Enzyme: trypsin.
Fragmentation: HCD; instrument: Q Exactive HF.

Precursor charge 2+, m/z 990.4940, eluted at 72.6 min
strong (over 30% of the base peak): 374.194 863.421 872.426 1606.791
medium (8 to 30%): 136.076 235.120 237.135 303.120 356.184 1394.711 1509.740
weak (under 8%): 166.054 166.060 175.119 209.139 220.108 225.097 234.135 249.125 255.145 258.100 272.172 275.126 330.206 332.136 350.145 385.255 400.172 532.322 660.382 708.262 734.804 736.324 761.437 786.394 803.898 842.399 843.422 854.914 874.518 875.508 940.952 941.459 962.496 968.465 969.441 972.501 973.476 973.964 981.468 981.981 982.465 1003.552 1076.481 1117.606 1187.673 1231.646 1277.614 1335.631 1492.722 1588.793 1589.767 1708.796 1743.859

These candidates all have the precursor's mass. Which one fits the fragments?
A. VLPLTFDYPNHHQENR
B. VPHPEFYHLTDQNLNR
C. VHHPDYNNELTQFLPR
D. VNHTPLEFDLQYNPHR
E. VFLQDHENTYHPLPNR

Option: C; peptide: VHHPDYNNELTQFLPR.

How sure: 0.99
Explained peaks:
  136.076 immonium Y
  175.119 y1
  209.139 a2
  235.120 int. HP
  237.135 b2
  255.145 y2-NH3
  272.172 y2
  275.126 int. HH
  350.145 int. HPD
  356.184 b3-H2O
  374.194 b3
  385.255 y3
  532.322 y4
  660.382 y5
  761.437 y6
  803.898 y13(2+)
  854.914 b14(2+)
  863.421 y14-H2O(2+)
  872.426 y14(2+)
  874.518 y7
  940.952 y15(2+)
  941.459 y15(2+) M+1
  981.981 p-NH3(2+)
  1003.552 y8
  1117.606 y9
  1231.646 y10
  1394.711 y11
  1492.722 y12-NH3
  1509.740 y12
  1588.793 y13-H2O
  1589.767 y13-NH3
  1606.791 y13
  1708.796 b14
  1743.859 y14